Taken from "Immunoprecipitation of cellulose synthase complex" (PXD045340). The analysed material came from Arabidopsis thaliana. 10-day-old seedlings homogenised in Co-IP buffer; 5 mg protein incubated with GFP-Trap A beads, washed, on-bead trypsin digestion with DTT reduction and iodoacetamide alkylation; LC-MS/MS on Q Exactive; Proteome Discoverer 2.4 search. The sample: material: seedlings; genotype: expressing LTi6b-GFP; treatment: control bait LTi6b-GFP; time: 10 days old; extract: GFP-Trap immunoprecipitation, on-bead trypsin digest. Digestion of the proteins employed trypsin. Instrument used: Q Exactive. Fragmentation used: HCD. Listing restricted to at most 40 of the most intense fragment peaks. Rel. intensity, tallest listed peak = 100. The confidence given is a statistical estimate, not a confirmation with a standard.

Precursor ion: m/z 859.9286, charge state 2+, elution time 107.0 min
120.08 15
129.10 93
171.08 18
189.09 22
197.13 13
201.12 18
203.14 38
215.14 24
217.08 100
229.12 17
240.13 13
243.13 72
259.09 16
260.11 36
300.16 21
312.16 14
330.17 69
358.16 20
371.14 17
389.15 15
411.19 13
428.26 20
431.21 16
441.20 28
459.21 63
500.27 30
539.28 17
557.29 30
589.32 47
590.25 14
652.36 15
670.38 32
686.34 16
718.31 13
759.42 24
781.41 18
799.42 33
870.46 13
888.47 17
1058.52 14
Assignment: TDLEMQIEGLKEELA, high, 99%
Modified residues: none
Elemental formula: C73H123N17O28S
Theoretical neutral mass: 1717.8444 Da
Mass error: -1.0 ppm
Intensity explained: 69%
From protein: Keratin, type I cytoskeletal 16 (KRT16, P08779)
Neutral mass: 1717.843 Da
Specificity: one end was not made by the enzyme
Marked peaks: a2 = 189.09, internal DL-CO = 201.12, y2 = 203.14, internal LE-CO = 215.14, b2 = 217.08, internal DL = 229.12, internal LE = 243.13, internal EE = 259.09, internal MQ = 260.11, internal IEG = 300.16, b3-H2O = 312.16, b3 = 330.17, internal DLE = 358.16, internal EMQ-H2O = 371.14, internal EMQ = 389.15, a4 = 431.21, b4-H2O = 441.20, b4 = 459.21, internal LKEE = 500.27, y5 = 589.32, b5 = 590.25, y12-H2O^2+ = 686.34, b6 = 718.31, y7 = 759.42, y8-H2O = 870.46, y8 = 888.47